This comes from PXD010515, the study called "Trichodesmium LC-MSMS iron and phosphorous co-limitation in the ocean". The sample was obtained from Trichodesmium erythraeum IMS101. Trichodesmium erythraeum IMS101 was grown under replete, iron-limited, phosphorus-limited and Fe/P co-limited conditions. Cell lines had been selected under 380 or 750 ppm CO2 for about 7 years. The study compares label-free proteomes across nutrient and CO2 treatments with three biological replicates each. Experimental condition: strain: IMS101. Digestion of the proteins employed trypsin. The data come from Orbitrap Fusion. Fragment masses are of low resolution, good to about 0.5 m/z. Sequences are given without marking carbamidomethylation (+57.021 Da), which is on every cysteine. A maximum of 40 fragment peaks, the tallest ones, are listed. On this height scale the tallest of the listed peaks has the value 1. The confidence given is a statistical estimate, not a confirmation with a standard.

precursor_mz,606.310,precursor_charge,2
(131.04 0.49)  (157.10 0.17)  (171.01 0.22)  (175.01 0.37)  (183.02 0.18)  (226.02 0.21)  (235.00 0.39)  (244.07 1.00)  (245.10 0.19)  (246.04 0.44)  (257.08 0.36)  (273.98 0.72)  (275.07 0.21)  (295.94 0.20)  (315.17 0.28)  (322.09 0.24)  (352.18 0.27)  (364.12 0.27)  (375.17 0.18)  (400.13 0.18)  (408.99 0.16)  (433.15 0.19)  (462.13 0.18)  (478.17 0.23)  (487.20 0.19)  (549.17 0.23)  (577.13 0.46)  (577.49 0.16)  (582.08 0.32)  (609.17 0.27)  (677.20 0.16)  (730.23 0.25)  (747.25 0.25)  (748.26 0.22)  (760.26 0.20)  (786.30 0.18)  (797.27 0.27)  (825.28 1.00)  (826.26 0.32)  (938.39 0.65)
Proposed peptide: LCITDFFAPK
Est. probability: 99%
Elemental formula: C57H86N12O15S | Source protein: Methionine synthase (Tery_1073, Q116Y2) | Species: Trichodesmium erythraeum | Precursor neutral mass: 1210.605 Da | Residues whose order the peaks leave open: L1-C2, T4-D5, P9-K10
What each peak is:
(131.04 0.49)(unassigned)  (157.10 0.17)(unassigned)  (171.01 0.22)(unassigned)  (175.01 0.37)(unassigned)  (183.02 0.18)(unassigned)  (226.02 0.21)(y2-H2O)  (235.00 0.39)(unassigned)  (244.07 1.00)(y2)  (245.10 0.19)(unassigned)  (246.04 0.44)(a2)  (257.08 0.36)(unassigned)  (273.98 0.72)(b2)  (275.07 0.21)(unassigned)  (295.94 0.20)(unassigned)  (315.17 0.28)(y3)  (322.09 0.24)(unassigned)  (352.18 0.27)(unassigned)  (364.12 0.27)(unassigned)  (375.17 0.18)(unassigned)  (400.13 0.18)(unassigned)  (408.99 0.16)(unassigned)  (433.15 0.19)(unassigned)  (462.13 0.18)(y4)  (478.17 0.23)(unassigned)  (487.20 0.19)(unassigned)  (549.17 0.23)(unassigned)  (577.13 0.46)(unassigned)  (577.49 0.16)(unassigned)  (582.08 0.32)(unassigned)  (609.17 0.27)(y5)  (677.20 0.16)(unassigned)  (730.23 0.25)(unassigned)  (747.25 0.25)(unassigned)  (748.26 0.22)(unassigned)  (760.26 0.20)(unassigned)  (786.30 0.18)(unassigned)  (797.27 0.27)(unassigned)  (825.28 1.00)(y7)  (826.26 0.32)(y7 iso1)  (938.39 0.65)(y8)